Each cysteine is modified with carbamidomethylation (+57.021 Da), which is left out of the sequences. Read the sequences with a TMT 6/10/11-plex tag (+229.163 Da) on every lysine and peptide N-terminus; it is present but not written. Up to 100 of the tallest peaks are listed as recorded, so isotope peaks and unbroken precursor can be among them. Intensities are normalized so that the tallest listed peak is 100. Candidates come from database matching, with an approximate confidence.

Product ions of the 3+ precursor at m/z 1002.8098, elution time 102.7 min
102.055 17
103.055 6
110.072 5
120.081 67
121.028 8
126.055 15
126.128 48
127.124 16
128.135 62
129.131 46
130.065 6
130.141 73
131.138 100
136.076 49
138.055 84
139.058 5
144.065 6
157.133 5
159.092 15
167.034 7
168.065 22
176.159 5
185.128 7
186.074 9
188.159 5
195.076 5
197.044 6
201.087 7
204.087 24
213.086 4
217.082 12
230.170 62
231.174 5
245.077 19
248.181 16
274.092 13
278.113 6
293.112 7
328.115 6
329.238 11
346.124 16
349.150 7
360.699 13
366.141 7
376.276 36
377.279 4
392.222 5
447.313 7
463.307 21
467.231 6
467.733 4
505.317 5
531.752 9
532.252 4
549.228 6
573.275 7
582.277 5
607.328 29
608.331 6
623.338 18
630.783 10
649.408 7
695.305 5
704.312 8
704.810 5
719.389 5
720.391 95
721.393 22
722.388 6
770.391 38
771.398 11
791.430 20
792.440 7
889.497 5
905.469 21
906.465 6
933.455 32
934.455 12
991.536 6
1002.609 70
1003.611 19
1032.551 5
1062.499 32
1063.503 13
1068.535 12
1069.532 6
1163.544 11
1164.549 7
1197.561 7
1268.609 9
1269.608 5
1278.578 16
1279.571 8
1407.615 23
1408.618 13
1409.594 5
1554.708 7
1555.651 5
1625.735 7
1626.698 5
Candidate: VYDYYETDEFAIAEYNAPCSK
Probability: 99%
Modifications: only the fixed ones | Matched intensity: 70% | Bond coverage: 16 of 20 | Organism: Canis lupus | Precursor neutral mass: 3005.408 Da
Interpreted peaks:
y(1) 376.276
y(2) 463.307
y(3) 623.338
y(4) 720.391
y(4)^2 360.699
y(5) 791.430
y(6) 905.469
y(7) 1068.535
y(9) 1268.609
b(1) 329.238
b(3) 607.328
b(4) 770.391
b(5) 933.455
b(6) 1062.499
b(7) 1163.544
b(8) 1278.578
b(9) 1407.615
int(AI-CO) 157.133
int(AI) 185.128
int(AE) 201.087
int(TD) 217.082
int(DE) 245.077
int(YN) 278.113
int(YE) 293.112
int(ETD-H2O) 328.115
int(ETD) 346.124
int(YNA) 349.150
imm(E) 102.055
imm(F) 120.081
imm(Y) 136.076
intact tag 230.170
tag reporter 126.128
tag reporter 127.124
tag reporter 128.135
tag reporter 129.131
tag reporter 130.141
tag reporter 131.138
intact tag isotope 231.174
y(1) isotope 377.279
b(3) isotope 608.331
y(4) isotope 721.393
b(4) isotope 771.398
y(5) isotope 792.440
y(6) isotope 906.465
b(5) isotope 934.455
b(6) isotope 1063.503
y(7) isotope 1069.532
b(7) isotope 1164.549
y(9) isotope 1269.608
b(8) isotope 1279.571
b(9) isotope 1408.618

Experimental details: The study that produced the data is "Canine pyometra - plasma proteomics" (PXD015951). This sample is of Canis lupus familiaris origin. Proteins were proteolysed with trypsin. The data come from Q Exactive Plus.